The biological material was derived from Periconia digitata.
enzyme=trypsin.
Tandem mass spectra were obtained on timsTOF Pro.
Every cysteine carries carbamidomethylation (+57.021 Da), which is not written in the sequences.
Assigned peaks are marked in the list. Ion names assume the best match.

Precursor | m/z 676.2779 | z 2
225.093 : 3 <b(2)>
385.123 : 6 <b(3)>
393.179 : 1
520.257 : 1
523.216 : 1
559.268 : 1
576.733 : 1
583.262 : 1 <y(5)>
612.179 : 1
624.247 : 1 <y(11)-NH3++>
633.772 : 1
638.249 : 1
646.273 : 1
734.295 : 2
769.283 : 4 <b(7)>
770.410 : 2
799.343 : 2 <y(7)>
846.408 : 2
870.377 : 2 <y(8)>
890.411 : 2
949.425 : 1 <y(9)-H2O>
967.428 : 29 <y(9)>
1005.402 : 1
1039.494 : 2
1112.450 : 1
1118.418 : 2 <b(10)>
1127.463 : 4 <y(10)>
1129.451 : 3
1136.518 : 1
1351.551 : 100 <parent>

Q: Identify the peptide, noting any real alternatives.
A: SHCPASEFSDSK
Confidence: 99%
Lower-ranked matches: n/a

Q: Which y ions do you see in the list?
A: y5, y7, y8, y9 and y10.

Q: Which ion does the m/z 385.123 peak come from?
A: The ion b(3) gives the peak at m/z 385.123; it corresponds to the first 3 residues (SHC), charge 1+.

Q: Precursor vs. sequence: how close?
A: The calculated value is m/z 676.2828, and the resulting error is -7.2 ppm.